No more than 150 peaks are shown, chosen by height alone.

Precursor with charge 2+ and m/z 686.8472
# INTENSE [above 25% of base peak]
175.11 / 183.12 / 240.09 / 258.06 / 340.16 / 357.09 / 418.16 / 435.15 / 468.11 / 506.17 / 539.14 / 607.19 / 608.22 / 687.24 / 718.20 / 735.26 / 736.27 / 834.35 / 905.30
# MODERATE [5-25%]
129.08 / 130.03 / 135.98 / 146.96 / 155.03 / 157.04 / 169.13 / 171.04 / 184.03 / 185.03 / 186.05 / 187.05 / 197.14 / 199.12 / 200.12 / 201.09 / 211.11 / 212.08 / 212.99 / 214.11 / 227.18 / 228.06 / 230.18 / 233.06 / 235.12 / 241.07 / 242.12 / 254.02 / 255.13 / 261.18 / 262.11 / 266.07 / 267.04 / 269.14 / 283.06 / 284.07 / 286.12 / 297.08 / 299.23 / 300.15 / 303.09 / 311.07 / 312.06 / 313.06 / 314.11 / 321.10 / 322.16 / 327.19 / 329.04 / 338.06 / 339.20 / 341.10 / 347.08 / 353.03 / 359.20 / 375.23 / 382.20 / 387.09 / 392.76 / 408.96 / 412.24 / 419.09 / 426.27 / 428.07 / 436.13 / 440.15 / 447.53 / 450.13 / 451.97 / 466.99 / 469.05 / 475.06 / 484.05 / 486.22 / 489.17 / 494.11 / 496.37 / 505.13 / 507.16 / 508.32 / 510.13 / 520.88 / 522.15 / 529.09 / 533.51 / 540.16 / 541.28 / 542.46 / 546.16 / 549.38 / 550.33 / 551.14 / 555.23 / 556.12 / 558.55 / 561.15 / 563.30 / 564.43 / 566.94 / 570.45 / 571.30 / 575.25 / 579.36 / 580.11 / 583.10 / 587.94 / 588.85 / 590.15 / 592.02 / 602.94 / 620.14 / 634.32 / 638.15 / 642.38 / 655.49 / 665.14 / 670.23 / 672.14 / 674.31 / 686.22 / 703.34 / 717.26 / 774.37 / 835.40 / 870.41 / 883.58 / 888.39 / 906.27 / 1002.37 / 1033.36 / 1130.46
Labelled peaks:
* 175.11 = y_1
* 338.06 = y_2
* 435.15 = y_3
* 506.17 = y_4
* 607.19 = y_5
* 735.26 = y_6
* 834.35 = y_7
* 905.30 = y_8
* 1033.36 = y_9
* 211.11 = b_2
* 340.16 = b_3
* 468.11 = b_4
* 539.14 = b_5
* 638.15 = b_6
* 157.04 = y_1-H2O
* 321.10 = y_2-NH3
* 489.17 = y_4-NH3
* 717.26 = y_6-H2O
* 888.39 = y_8-NH3
* 450.13 = b_4-H2O
* 522.15 = b_5-NH3
* 620.14 = b_6-H2O
* 183.12 = a_2
* 312.06 = a_3
* 440.15 = a_4
* 418.16 = y_7(2+) or y_3-NH3
* 135.98 = imm Y
* 436.13 = y_3 13C
* 469.05 = b_4 13C
* 507.16 = y_4 13C
* 540.16 = b_5 13C
* 608.22 = y_5 13C
* 736.27 = y_6 13C
* 835.40 = y_7 13C
* 906.27 = y_8 13C
Match: (-nh3)-QVEQAVQTAPYR, probability 99%
Theoretical neutral mass: 1371.6783 Da | Explained intensity: 46% | Bonds covered: 10 of 11 | Source protein: Protein bassoon (Bsn, O88778) | Location: 1769-1780 | Observed mass: 1371.680 Da | Order not fixed by the main ion series: Q1-V2

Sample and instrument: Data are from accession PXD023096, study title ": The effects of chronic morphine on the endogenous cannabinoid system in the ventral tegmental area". Sample from Rattus norvegicus. Recorded for this sample: strain: Sprague Dawley; material: ventral tegmental area tissue; extract: RIPA lysate, SDS-PAGE in-gel trypsin digest. Analysis was carried out on Orbitrap Fusion Lumos. Fragment tolerance: 0.5 m/z.